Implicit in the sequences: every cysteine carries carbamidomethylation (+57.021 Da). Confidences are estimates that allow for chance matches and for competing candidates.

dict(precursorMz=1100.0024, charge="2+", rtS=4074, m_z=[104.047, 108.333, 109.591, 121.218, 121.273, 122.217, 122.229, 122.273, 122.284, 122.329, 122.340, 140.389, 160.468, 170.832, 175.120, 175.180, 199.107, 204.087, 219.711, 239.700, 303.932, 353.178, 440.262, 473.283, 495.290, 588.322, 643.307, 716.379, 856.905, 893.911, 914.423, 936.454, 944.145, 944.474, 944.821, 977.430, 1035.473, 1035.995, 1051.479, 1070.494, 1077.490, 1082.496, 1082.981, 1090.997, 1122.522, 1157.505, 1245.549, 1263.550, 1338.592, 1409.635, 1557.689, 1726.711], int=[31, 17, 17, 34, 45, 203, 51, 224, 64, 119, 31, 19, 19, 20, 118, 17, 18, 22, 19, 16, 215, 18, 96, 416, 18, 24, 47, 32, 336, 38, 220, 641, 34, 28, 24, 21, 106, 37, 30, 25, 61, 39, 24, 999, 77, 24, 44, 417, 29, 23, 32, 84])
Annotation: y1 175.120, y4 473.283, b5 643.307, y6 716.379, y15++ 856.905, y16++ 914.423, y8 936.454, b17++ 977.430, y18++ 1035.473, y9 1051.479, b9 1077.490, parent-H2O++ 1090.997, y10 1122.522, b11-H2O 1245.549, b11 1263.550, y12 1338.592, y13 1409.635, b15 1726.711
First choice: ELEDRFASEAN(+0.98)GYQDNIAR (0.99)
PTMs: deamidation on N11 | Calculated monoisotopic mass: 2197.9876 Da | Error: +1.2 ppm | Bond coverage: 13 of 18 | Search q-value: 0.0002 | From protein: Desmin (Des, P31001) | Organism: Mus musculus | Measured neutral mass: 2197.990 Da

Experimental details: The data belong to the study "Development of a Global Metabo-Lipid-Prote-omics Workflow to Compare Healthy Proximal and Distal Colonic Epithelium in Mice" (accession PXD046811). Species: Mus musculus. The sample: genotype: wild type; health: healthy. The digest was prepared with trypsin. Instrument used: Q Exactive HF-X. Fragmentation used: HCD.